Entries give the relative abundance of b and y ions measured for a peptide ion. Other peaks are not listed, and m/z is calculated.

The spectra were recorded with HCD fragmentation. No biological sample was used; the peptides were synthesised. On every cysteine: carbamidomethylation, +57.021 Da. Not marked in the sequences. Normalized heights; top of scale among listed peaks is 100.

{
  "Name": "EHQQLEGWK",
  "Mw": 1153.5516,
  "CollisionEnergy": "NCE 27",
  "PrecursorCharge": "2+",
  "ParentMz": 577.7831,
  "mz_array": [147.113, 267.109, 333.192, 390.214, 395.167, 513.262, 519.256, 632.340, 636.310, 760.399, 765.353, 822.374, 888.457, 1008.453],
  "intensity_array": [40, 96, 14, 45, 14, 86, 35, 38, 14, 47, 9, 17, 100, 12],
  "ann": ["y_1", "b_2", "y_2", "y_3", "b_3", "y_8^2+", "y_4", "y_5", "b_5", "y_6", "b_6", "b_7", "y_7", "b_8"]
}

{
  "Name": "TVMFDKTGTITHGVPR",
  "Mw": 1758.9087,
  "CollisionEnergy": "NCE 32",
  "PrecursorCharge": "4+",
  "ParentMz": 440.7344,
  "mz_array": [175.119, 201.123, 272.172, 283.164, 333.688, 371.240, 389.560, 390.230, 427.902, 428.262, 440.754, 469.264, 476.925, 519.788, 520.605, 553.628, 565.320, 583.836, 598.305, 641.349, 666.368, 714.883, 779.452, 880.500, 937.521, 1038.569],
  "intensity_array": [20, 48, 31, 55, 24, 7, 10, 7, 15, 100, 9, 24, 31, 43, 30, 3, 62, 31, 4, 40, 53, 21, 15, 7, 25, 22],
  "ann": ["y_1", "b_2", "y_2", "y_5^2+", "y_6^2+", "y_3", "y_11^3+", "y_7^2+", "y_12^3+", "y_4", "y_8^2+", "y_9^2+", "y_13^3+", "y_10^2+", "y_14^3+", "y_15^3+", "y_5", "y_11^2+", "b_11^2+", "y_12^2+", "y_6", "y_13^2+", "y_7", "y_8", "y_9", "y_10"]
}

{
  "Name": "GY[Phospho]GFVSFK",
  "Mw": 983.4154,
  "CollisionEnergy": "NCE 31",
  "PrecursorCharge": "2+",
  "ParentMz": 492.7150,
  "mz_array": [147.113, 294.181, 301.058, 358.080, 381.213, 480.282, 505.148, 604.217, 627.350, 684.372, 927.401],
  "intensity_array": [38, 35, 54, 43, 90, 39, 17, 2, 14, 100, 5],
  "ann": ["y_1", "y_2", "b_2", "b_3", "y_3", "y_4", "b_4", "b_5", "y_5", "y_6", "y_7"]
}

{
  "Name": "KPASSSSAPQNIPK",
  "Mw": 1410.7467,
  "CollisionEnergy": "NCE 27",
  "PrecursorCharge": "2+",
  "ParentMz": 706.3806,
  "mz_array": [147.113, 226.155, 244.166, 297.192, 357.250, 384.224, 471.238, 514.772, 528.259, 558.288, 584.801, 633.328, 642.333, 645.320, 696.404, 716.357, 767.441, 854.473, 941.505, 1028.537, 1055.512, 1115.569, 1168.596, 1186.606, 1283.659],
  "intensity_array": [3, 22, 100, 4, 4, 4, 6, 2, 20, 4, 15, 4, 37, 3, 19, 24, 3, 5, 12, 6, 14, 10, 69, 12, 13],
  "ann": ["y_1", "b_2", "y_2", "b_3", "y_3", "b_4", "b_10^2+", "y_10^2+", "b_11^2+", "b_6", "b_12^2+", "b_13^2+", "y_13^2+", "b_7", "y_6", "b_8", "y_7", "y_8", "y_9", "y_10", "b_11", "y_11", "b_12", "y_12", "y_13"]
}

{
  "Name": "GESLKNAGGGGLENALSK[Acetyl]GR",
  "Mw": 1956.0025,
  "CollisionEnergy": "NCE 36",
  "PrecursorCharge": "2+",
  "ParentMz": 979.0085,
  "mz_array": [175.119, 187.071, 232.140, 274.103, 402.246, 489.278, 602.362, 629.325, 673.399, 700.362, 785.918, 787.442, 916.485, 1029.569, 1086.590, 1143.612, 1200.633, 1257.655, 1328.692, 1442.735, 1570.830],
  "intensity_array": [15, 37, 15, 66, 11, 30, 12, 14, 13, 9, 10, 25, 14, 4, 14, 24, 34, 98, 85, 100, 23],
  "ann": ["y_1", "b_2", "y_2", "b_3", "y_3", "y_4", "y_5", "b_6", "y_6", "b_7", "y_16^2+", "y_7", "y_8", "y_9", "y_10", "y_11", "y_12", "y_13", "y_14", "y_15", "y_16"]
}

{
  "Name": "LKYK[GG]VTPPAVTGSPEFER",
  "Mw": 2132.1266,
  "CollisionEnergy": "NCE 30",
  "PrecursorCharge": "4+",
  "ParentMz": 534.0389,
  "mz_array": [175.119, 226.119, 242.186, 283.173, 304.162, 324.197, 339.166, 373.732, 382.682, 405.250, 424.255, 451.230, 461.717, 472.782, 521.308, 556.827, 580.273, 595.296, 606.361, 643.822, 647.388, 656.885, 677.325, 685.396, 694.346, 728.912, 746.456, 764.357, 821.379, 847.504, 922.427, 944.556, 1021.495, 1092.532, 1112.646, 1189.585, 1211.715],
  "intensity_array": [10, 2, 10, 2, 6, 3, 100, 3, 6, 3, 11, 40, 2, 10, 5, 29, 32, 7, 16, 37, 8, 4, 76, 8, 2, 6, 11, 10, 26, 21, 20, 1, 5, 2, 6, 2, 1],
  "ann": ["y_1", "y_3^2+", "b_2", "b_6^3+", "y_2", "b_4^2+", "y_5^2+", "b_5^2+", "y_6^2+", "b_3", "b_6^2+", "y_3", "y_8^2+", "b_7^2+", "b_8^2+", "b_9^2+", "y_4", "y_11^2+", "b_10^2+", "y_12^2+", "b_4", "b_11^2+", "y_5", "b_12^2+", "y_13^2+", "b_13^2+", "b_5", "y_6", "y_7", "b_6", "y_8", "b_7", "y_9", "y_10", "b_9", "y_11", "b_10"]
}

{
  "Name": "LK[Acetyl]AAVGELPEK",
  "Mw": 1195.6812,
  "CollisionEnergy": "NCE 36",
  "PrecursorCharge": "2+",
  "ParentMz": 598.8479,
  "mz_array": [147.113, 276.155, 284.197, 355.234, 373.208, 426.271, 486.292, 542.306, 615.335, 672.356, 711.404, 771.425, 842.462, 913.499, 1083.604],
  "intensity_array": [9, 6, 42, 21, 100, 5, 22, 2, 2, 22, 2, 15, 22, 46, 3],
  "ann": ["y_1", "y_2", "b_2", "b_3", "y_3", "b_4", "y_4", "y_10^2+", "y_5", "y_6", "b_7", "y_7", "y_8", "y_9", "y_10"]
}

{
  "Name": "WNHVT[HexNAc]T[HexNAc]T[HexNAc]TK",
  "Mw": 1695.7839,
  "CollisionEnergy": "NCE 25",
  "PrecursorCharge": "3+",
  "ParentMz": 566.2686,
  "mz_array": [301.130, 438.188, 537.257, 552.288],
  "intensity_array": [53, 100, 97, 16],
  "ann": ["b_2", "b_3", "b_4", "y_3"]
}

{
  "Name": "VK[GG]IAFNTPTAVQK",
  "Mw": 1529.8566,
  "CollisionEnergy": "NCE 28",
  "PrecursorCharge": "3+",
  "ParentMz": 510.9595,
  "mz_array": [147.113, 275.171, 322.192, 337.205, 342.214, 372.716, 374.240, 394.227, 444.751, 455.298, 493.277, 526.335, 546.325, 643.377, 673.403, 744.425, 787.446, 858.468, 888.494],
  "intensity_array": [7, 7, 35, 1, 6, 5, 6, 5, 10, 38, 2, 14, 18, 100, 23, 9, 26, 2, 6],
  "ann": ["y_1", "y_2", "y_6^2+", "b_5^2+", "b_2", "y_7^2+", "y_3", "b_6^2+", "b_7^2+", "b_3", "b_8^2+", "b_4", "y_5", "y_6", "b_5", "y_7", "b_6", "y_8", "b_7"]
}